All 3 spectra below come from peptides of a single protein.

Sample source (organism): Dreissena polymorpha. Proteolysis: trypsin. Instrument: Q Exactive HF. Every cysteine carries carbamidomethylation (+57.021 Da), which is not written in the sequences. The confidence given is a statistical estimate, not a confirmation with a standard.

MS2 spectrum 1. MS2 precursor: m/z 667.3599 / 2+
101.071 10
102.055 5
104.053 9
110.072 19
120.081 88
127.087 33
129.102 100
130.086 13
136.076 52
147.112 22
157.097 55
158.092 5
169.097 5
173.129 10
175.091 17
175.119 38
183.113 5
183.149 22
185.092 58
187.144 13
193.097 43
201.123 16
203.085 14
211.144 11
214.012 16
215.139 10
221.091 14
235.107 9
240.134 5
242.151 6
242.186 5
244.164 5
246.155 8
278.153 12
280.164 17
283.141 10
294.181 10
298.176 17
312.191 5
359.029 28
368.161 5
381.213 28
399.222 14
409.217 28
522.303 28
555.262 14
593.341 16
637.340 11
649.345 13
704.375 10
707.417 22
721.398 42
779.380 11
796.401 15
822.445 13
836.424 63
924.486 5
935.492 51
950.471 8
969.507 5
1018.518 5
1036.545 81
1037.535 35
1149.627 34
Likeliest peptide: SPLTVDQALYAR
Posterior probability: 99%
Identified fragments:
imm. Q 101.071
imm. Y 136.076
a2 157.097
y1-NH3 158.092
int. TV-CO 173.129
y1 175.119
int. TV-H2O 183.113
int. PL-CO 183.149
b2 185.092
int. LT-CO 187.144
int. TV 201.123
int. PL 211.144
int. LT 215.139
int. YA 235.107
y2 246.155
b3-H2O 280.164
int. PLT-H2O 294.181
b3 298.176
int. PLT 312.191
b4-H2O 381.213
b4 399.222
y3 409.217
y4 522.303
y5 593.341
y6-NH3 704.375
y6 721.398
y7 836.424
y8 935.492
y9 1036.545
y10 1149.627

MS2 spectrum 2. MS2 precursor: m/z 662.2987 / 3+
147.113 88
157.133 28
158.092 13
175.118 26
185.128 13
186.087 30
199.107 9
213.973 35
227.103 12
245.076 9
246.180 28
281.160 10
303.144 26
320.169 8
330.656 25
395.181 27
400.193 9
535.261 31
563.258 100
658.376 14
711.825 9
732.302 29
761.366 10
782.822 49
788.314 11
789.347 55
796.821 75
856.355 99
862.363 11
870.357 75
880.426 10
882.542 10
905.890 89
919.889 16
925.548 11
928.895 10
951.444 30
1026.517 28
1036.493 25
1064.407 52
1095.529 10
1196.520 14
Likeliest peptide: YRNEPECDENREFVK
Posterior probability: 99%
Identified fragments:
y1 147.113
int. EP-CO 199.107
int. EP 227.103
int. DE 245.076
y2 246.180
b2-NH3 303.144
b2 320.169
b5^2+ 330.656
b6^2+ 395.181
int. RNE 400.193
a4 535.261
b4 563.258
y11^2+ 711.825
b11^2+ 732.302
b12-NH3^2+ 788.314
b6 789.347
b12^2+ 796.821
b13^2+ 870.357
b14^2+ 919.889
y8 1036.493
b8 1064.407
y9 1196.520

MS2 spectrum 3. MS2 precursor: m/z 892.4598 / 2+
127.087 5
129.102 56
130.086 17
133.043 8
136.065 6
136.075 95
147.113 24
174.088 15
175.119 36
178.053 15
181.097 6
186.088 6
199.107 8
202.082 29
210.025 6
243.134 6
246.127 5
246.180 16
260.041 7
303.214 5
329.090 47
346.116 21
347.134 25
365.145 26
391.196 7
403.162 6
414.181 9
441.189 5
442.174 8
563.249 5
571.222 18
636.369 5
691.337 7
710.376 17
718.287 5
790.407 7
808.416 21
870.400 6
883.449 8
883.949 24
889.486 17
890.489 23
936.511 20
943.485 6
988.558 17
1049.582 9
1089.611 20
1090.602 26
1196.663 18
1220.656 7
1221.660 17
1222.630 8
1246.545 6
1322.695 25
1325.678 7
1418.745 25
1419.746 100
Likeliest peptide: QGCIEFIKGDNYLVK
Posterior probability: 99%
Identified fragments:
y1-H2O 129.102
y1-NH3 130.086
imm. C(cam) 133.043
imm. Y 136.075
y1 147.113
b2 186.088
y2 246.180
b3-NH3 329.090
b3 346.116
int. NYL 391.196
int. CIE 403.162
b4-H2O 441.189
b4-NH3 442.174
y5 636.369
b6-NH3 718.287
y7-H2O 790.407
y7 808.416
p-H2O^2+ 883.449
y8 936.511
y10 1196.663
Likely also present: NSYPTMTVNVELMKR, 2+, precursor 891.95. Ions: y1 175.119, b2 202.082, y2 303.214, b3 365.145, y7 889.486, y8 988.558, y9 1089.611, y12 1418.745

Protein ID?
Uncharacterized protein (DPMN_013757, A0A9D4S3Y4).

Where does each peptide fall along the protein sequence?
SPLTVDQALYAR (3-14), YRNEPECDENREFVK (427-441), QGCIEFIKGDNYLVK (676-690).

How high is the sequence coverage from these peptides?
That is 42 of 706 residues, so 6%.